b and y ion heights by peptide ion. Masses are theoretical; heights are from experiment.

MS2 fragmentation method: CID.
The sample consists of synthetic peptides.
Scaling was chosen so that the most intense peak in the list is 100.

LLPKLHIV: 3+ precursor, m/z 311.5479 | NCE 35
227.175 13 b2
231.170 1 y2
351.737 1 b6 2+
353.734 100 y6 2+
410.276 13 y7 2+

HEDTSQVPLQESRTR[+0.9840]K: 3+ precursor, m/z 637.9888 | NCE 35
242.095 1 b4 2+
267.109 19 b2
304.198 5 y2
324.693 6 y5 2+
349.641 5 b6 2+
382.136 9 b3
389.214 2 y6 2+
399.175 3 b7 2+
405.246 14 y3
447.701 10 b8 2+
453.244 11 y7 2+
483.183 13 b4
504.243 6 b9 2+
558.312 79 y9 2+
561.347 12 y4
568.273 3 b10 2+
570.215 6 b5
607.846 70 y10 2+
632.794 34 b11 2+
648.379 9 y5
671.875 6 y11 2+
698.274 44 b6
715.392 12 y12 2+
754.360 26 b13 2+
765.915 10 y13 2+
777.421 18 y6
797.342 100 b7
804.884 26 b14 2+
823.429 61 y14 2+
883.427 39 b15 2+
887.950 70 y15 2+
905.480 10 y7
1007.479 5 b9
1018.564 8 y8
1115.617 12 y9
1264.580 5 b11

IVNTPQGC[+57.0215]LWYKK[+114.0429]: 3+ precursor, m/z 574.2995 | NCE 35
213.160 8 b2
261.156 2 y1
327.203 3 b3
369.700 4 y4 2+
389.251 3 y2
426.242 2 y5 2+
428.250 5 b4
506.258 2 y6 2+
534.768 3 y7 2+
552.314 14 y3
647.324 27 y9 2+
653.362 1 b6
697.848 9 y10 2+
730.871 2 b12 2+
738.393 10 y4
754.869 100 y11 2+
804.404 12 y12 2+
851.477 2 y5
870.414 2 b8
983.498 2 b9

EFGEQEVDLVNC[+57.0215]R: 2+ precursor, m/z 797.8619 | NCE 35
334.140 1 b3
335.150 8 y2
449.193 96 y3
463.182 3 b4
548.261 43 y4
566.774 5 y9 2+
591.241 5 b5
659.806 10 y11 2+
661.345 34 y5
720.284 9 b6
733.341 3 y12 2+
776.372 100 y6
819.352 13 b7
875.440 43 y7
934.379 10 b8
1004.483 35 y8
1047.463 13 b9
1132.542 22 y9
1146.531 32 b10
1260.574 4 b11
1261.584 3 y10
1318.606 9 y11
1420.605 2 b12

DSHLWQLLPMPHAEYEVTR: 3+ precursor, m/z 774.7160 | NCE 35
340.125 14 b3
375.235 3 y3
434.214 2 y7 2+
440.719 2 b7 2+
453.209 17 b4
497.261 3 b8 2+
502.743 8 y8 2+
504.278 3 y4
545.788 3 b9 2+
551.270 46 y9 2+
611.308 5 b10 2+
616.790 3 y10 2+
639.289 15 b5
659.834 1 b11 2+
665.316 100 y11 2+
667.341 9 y5
721.858 40 y12 2+
728.364 7 b12 2+
763.882 6 b13 2+
767.347 9 b6
778.401 2 y13 2+
796.384 8 y6
828.404 3 b14 2+
842.430 18 y14 2+
867.421 20 y7
880.431 25 b7
909.935 1 b15 2+
935.469 72 y15 2+
974.457 4 b16 2+
992.011 26 y16 2+
993.515 53 b8
1004.480 5 y8
1023.991 1 b17 2+
1060.541 2 y17 2+
1074.515 3 b18 2+
1090.568 2 b9
1101.532 28 y9
1104.057 2 y18 2+
1221.609 9 b10
1232.573 3 y10
1329.626 32 y11
1442.710 1 y12

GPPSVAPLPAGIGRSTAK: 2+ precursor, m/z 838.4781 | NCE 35
339.166 2 b4
438.235 5 b5
479.277 3 y10 2+
509.272 13 b6
584.346 5 y12 2+
606.325 1 b7
619.352 16 y6
669.399 3 y14 2+
719.409 13 b8
729.907 1 b16 2+
732.436 1 y7
761.441 12 y16 2+
765.425 6 b17 2+
789.458 6 y8
809.967 6 y17 2+
816.461 3 b9
860.495 2 y9
887.499 3 b10
957.548 39 y10
1057.604 5 b12
1070.632 3 y11
1167.684 100 y12
1238.722 42 y13
1270.727 2 b14
1337.790 4 y14
1424.822 5 y15
1458.806 1 b16
1521.875 10 y16

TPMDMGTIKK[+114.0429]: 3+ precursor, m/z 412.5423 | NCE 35
199.108 34 b2
251.671 7 y3 2+
261.156 12 y1
302.195 11 y4 2+
330.148 7 b3
330.706 8 y5 2+
389.251 61 y2
396.226 20 y6 2+
445.175 54 b4
453.739 18 y7 2+
488.236 9 b9 2+
502.335 46 y3
519.260 100 y8 2+
567.786 35 y9 2+
576.216 8 b5
603.382 15 y4
633.237 15 b6
660.404 15 y5
734.285 9 b7
791.444 5 y6
847.369 4 b8
906.471 1 y7
975.464 3 b9